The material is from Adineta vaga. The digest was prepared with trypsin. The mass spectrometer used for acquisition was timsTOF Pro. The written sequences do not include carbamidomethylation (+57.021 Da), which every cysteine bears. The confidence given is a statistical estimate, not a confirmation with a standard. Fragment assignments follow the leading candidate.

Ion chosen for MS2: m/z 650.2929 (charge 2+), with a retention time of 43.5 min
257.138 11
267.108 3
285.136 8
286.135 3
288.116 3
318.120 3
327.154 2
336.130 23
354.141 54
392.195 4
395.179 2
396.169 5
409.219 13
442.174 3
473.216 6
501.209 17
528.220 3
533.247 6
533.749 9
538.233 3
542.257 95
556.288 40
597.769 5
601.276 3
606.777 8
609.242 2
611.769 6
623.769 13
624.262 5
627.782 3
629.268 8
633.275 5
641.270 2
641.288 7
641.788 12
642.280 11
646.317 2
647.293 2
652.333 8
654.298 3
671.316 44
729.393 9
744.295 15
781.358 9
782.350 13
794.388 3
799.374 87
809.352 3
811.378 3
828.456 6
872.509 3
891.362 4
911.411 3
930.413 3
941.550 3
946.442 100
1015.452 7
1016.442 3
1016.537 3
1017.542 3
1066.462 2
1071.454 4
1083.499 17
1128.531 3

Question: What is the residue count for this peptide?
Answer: 10 residues.

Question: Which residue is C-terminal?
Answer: R (arginine).

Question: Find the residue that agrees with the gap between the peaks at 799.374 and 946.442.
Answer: The spacing comes out at 147.068. That corresponds to phenylalanine (F), residue mass 147.068.

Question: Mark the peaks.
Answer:
m/z 946.442: y7+
m/z 542.257: y8++
m/z 799.374: y6+
m/z 354.141: b3+
m/z 671.316: y5+
m/z 556.288: y4+
m/z 336.130: b3-H2O+
m/z 1083.499: y8+
m/z 501.209: b4+
m/z 744.295: b6+
m/z 782.350: y6-NH3+
m/z 409.219: y3+
m/z 257.138: int. HF-CO
m/z 781.358: y6-H2O+
m/z 629.268: b5+
m/z 606.777: y9++
m/z 285.136: int. HF
m/z 641.288: p-H2O++
m/z 473.216: a4+
m/z 533.247: y8-H2O++
m/z 597.769: y9-H2O++
m/z 392.195: y3-NH3+
m/z 891.362: b7+
m/z 538.233: int. FQDF
m/z 267.108: int. EH
m/z 601.276: a5+
m/z 528.220: int. HFQD
m/z 327.154: y5-H2O++

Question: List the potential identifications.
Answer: SEHFQDFFSR
Assignment confidence: secure
Close rivals: nothing close

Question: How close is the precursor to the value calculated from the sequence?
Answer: Referenced to the computed m/z of 650.2913, the error is +2.5 ppm.